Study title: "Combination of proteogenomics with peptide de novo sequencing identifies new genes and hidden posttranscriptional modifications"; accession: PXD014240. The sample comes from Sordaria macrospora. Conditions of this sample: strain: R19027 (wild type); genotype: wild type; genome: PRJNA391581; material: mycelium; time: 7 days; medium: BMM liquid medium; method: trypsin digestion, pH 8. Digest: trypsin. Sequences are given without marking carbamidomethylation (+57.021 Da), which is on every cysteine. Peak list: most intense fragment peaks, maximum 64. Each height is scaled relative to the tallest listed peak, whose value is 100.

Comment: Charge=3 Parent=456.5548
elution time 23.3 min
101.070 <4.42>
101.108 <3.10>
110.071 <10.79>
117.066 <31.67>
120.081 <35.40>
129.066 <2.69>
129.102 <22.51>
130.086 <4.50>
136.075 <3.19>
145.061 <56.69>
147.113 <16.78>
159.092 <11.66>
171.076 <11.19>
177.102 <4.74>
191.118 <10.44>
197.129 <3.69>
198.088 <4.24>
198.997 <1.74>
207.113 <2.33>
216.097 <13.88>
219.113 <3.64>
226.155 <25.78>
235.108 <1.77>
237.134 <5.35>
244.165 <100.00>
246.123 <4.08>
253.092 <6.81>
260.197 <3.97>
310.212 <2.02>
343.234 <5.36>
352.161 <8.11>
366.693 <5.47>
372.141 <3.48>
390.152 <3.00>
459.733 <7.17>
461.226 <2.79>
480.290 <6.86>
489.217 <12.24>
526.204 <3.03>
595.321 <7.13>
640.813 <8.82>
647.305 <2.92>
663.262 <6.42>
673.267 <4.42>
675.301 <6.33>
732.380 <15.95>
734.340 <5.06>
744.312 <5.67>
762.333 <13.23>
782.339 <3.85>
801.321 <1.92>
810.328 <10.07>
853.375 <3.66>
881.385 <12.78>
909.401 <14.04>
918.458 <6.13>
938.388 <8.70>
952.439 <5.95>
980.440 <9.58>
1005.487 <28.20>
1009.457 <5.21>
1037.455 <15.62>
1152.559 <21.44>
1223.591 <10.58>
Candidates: {"SGAFSWHDHVPK": "99%"}
Monoisotopic mass: 1366.6418 Da | Mass error: +0.5 ppm | Share of listed intensity explained: 75% | Protein match: chitinase (SMACR_07398, A0A8S8ZNH4) | Residues: 294-305 | Protein's organism: Sordaria macrospora | Order not fixed by the main ion series: none
Interpreted peaks: 101.07 -> int GA-CO, 101.11 -> imm. K, 110.07 -> imm. H, 117.07 -> a2+, 120.08 -> imm. F, 129.07 -> int GA, 129.10 -> y1-H2O+, 130.09 -> y1-NH3+, 145.06 -> b2+, 147.11 -> y1+, 159.09 -> imm. W, 191.12 -> int AF-CO, 197.13 -> int VP, 198.09 -> b3-H2O+, 207.11 -> int FS-CO, 216.10 -> b3+, 219.11 -> int AF, 226.16 -> y2-H2O+, 235.11 -> int FS, 237.13 -> int HV, 244.17 -> y2+, 253.09 -> int HD, 343.23 -> y3+, 352.16 -> int DHV, 366.69 -> y6++, 390.15 -> int HDH, 459.73 -> y7++, 480.29 -> y4+, 489.22 -> int HDHV, 526.20 -> int SWHD, 595.32 -> y5+, 640.81 -> y11++, 732.38 -> y6+, 918.46 -> y7+, 1005.49 -> y8+, 1152.56 -> y9+, 1223.59 -> y10+